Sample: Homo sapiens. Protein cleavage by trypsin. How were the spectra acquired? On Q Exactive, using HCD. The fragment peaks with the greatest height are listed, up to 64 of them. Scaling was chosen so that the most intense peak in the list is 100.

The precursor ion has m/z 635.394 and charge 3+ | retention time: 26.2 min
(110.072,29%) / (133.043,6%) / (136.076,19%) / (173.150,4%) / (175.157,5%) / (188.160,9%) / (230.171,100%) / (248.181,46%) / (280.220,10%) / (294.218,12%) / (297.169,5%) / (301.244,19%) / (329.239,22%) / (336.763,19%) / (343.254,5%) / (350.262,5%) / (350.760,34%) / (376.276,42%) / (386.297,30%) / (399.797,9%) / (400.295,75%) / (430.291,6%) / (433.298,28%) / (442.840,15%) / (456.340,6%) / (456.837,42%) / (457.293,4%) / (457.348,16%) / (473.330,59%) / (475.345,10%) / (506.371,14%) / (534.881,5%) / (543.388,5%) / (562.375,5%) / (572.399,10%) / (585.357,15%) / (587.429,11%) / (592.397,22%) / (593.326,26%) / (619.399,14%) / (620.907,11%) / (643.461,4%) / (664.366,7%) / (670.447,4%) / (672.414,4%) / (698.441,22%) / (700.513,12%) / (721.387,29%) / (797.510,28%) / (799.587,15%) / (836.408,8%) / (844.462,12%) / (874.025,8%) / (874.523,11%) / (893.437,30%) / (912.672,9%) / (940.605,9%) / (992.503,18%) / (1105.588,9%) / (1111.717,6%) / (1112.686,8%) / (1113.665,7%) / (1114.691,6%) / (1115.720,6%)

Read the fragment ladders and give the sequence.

The precursor at m/z 635.394 with charge 3+ has a neutral mass of 1903.160 Da.

y ions read from the C-terminal end; the starting point is water plus a proton (19.018):
y1 376.276: +357.258 = K(+229.16)
y2 433.298: +57.022 = G
y3 593.326: +160.028 = C(+57.02)
y4 664.366: +71.040 = A
y5 721.387: +57.021 = G
y6 836.408: +115.021 = D
y7 893.437: +57.029 = G
y8 992.503: +99.066 = V
y9 1105.588: +113.085 = L/I
Last y ion to MH+: 798.58 = a gap, left open

Reading the b ions from the N-terminus, with a proton (1.007) as the start:
b1 587.429: +586.422 = K(+229.16) with the terminal +229.16
b2 700.513: +113.084 = L/I
b3 799.587: +99.074 = V
b4 912.672: +113.085 = L/I

Peptide match (tmt)-K(tmt)LVIVGDGAC(cam)GK(tmt); calc. mass 1903.153 Da. The steps do not tell L from I, so the letters chosen there are not shown by the ladders.

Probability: 0.99
Fragment annotation: {"133.043": "imm(C(cam))", "230.171": "intact tag", "294.218": "b1^2", "297.169": "y3^2", "350.760": "b2^2", "376.276": "y1", "400.295": "b3^2", "433.298": "y2", "456.837": "b4^2", "506.371": "b5^2", "534.881": "b6^2", "587.429": "b1", "592.397": "b7^2", "593.326": "y3", "620.907": "b8^2", "664.366": "y4", "700.513": "b2", "721.387": "y5", "799.587": "b3", "836.408": "y6", "893.437": "y7", "912.672": "b4", "992.503": "y8", "1105.588": "y9"}